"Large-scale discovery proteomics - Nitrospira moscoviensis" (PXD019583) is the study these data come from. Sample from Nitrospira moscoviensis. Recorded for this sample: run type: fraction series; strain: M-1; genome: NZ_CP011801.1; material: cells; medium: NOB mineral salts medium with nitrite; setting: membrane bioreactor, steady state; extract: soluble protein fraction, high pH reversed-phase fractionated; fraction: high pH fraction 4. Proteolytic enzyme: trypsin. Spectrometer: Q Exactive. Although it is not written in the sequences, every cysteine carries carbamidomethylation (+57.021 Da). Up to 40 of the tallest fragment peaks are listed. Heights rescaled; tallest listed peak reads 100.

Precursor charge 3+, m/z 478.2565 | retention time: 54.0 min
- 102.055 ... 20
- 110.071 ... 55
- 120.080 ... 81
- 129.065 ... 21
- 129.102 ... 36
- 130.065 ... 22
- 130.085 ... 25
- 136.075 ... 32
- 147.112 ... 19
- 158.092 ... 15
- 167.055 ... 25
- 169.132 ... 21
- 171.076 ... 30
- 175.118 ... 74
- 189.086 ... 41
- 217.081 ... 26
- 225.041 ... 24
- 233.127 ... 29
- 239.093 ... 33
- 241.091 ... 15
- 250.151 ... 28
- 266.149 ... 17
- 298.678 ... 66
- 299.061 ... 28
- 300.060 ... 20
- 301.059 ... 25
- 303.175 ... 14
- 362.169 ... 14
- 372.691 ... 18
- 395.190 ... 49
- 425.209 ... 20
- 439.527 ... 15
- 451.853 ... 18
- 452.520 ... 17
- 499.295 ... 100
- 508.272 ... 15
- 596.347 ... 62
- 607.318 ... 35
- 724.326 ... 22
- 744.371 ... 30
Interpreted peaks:
* 175.12 = y1 +R
* 303.18 = y3 +AG
* 499.30 = y5 +PV
* 250.15 = y5^2+
* 596.35 = y6 +P
* 298.68 = y6^2+
* 724.33 = b7
* 158.09 = y1-NH3
* 266.15 = int PPA
* 395.19 = int PPAE
* 508.27 = int PPAEL
* 102.06 = Imm-E
Candidates, best first:
* TPMPPAELPPVAGR: 90%
Modifications: none
Calculated mass: 1431.7544 Da
Matched intensity: 38%
Bond coverage: 5 of 13
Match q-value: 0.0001
Source protein: Putative Peptidase M48, Ste24p (NITMOv2_0851, A0A0K2G8I6)
Species: Nitrospira moscoviensis
Neutral mass: 1431.748 Da